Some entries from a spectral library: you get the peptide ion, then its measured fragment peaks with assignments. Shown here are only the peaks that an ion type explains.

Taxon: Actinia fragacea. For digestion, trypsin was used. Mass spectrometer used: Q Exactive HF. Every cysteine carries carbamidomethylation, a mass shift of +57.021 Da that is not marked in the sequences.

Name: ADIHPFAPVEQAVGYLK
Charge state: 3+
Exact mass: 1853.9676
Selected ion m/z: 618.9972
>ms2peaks
101.071   24 (imm(Q))
102.055   24 (imm(E))
110.071   27 (imm(H))
120.081   41 (imm(F))
129.102   31 (y1-H2O+)
136.075   30 (imm(Y))
147.112   25 (y1+)
169.133   26 (int. PV-CO)
197.128   17 (int. PV)
240.096   17 (int. EQ-H2O)
258.107   13 (int. EQ)
260.196   18 (y2+)
409.216   16 (a4+)
425.215   28 (b8++)
437.212   27 (b4+)
480.280   31 (y4+)
579.346   33 (y5+)
650.384   42 (y6+)
724.372   22 (a7+)
752.369   100 (b7+)
778.443   16 (y7+)
907.479   23 (y8+)
948.486   36 (b9+)
1077.534   18 (b10+)
$$$$
Estimated confidence: 0.99

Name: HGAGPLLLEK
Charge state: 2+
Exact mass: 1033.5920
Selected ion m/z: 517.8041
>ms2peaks
102.055   16 (imm(E))
110.071   100 (imm(H))
129.102   60 (y1-H2O+)
130.086   30 (y1-NH3+)
147.112   55 (y1+)
155.081   7 (int. GP)
167.092   10 (a2+)
195.087   39 (b2+)
215.138   7 (int. LE-CO)
243.132   7 (int. LE)
258.144   25 (y2-H2O+)
266.124   8 (b3+)
276.154   19 (y2+)
323.145   6 (b4+)
389.238   13 (y3+)
502.322   7 (y4+)
505.287   8 (a6+)
533.281   34 (b6+)
618.370   16 (a7+)
646.364   45 (b7+)
731.451   8 (a8+)
759.446   17 (b8+)
769.476   8 (y7+)
840.514   7 (y8+)
888.484   8 (b9+)
897.535   23 (y9+)
$$$$
Estimated confidence: 0.99